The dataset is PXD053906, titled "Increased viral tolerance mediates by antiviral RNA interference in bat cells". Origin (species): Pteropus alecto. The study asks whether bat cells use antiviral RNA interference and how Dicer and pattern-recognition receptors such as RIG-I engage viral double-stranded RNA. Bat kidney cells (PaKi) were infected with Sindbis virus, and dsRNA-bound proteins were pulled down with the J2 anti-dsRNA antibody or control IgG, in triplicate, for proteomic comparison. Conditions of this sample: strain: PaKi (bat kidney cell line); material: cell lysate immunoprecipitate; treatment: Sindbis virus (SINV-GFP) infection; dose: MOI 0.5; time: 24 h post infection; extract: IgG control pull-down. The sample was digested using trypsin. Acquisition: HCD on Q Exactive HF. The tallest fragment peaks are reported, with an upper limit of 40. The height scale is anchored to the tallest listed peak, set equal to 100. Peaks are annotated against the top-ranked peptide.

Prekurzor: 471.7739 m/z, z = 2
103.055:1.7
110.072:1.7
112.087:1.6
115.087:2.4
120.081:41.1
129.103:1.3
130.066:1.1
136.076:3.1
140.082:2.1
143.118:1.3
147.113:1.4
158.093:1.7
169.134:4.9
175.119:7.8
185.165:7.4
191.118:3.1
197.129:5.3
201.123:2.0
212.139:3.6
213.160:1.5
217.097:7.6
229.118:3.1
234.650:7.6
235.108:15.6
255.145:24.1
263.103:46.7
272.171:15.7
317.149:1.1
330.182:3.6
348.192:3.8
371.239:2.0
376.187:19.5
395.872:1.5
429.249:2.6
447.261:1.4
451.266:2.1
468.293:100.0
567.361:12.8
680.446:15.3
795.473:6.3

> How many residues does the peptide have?
The peptide has 8 residues.

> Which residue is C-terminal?
R (arginine).

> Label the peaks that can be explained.
y(1) 175.119 | y(2) 272.171 | y(3) 371.239 | y(4) 468.293 | y(4) 2+ 234.650 | y(5) 567.361 | y(6) 680.446 | y(7) 795.473 | b(2) 263.103 | b(3) 376.187 | y(1)-NH3 158.093 | y(2)-NH3 255.145 | y(4)-NH3 451.266 | a(2) 235.108 | a(3) 348.192 | VP-CO internal 169.134 | LV-CO internal 185.165 | VP internal 197.129 | DL-CO internal 201.123 | LV internal 213.160 | DL internal 229.118 | imm(R-NH3) 112.087 | imm(F) 120.081

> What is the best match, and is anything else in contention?
  FDLVPVPR (0.99)

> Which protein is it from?
Gelsolin (PAL_GLEAN10009800, L5K9J1), residues 76 to 83.

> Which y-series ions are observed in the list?
y1, y2, y3, y4, y5, y6 and y7.

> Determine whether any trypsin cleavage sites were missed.
None present.

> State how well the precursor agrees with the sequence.
The computed m/z is 471.7740; the error is therefore -0.2 ppm.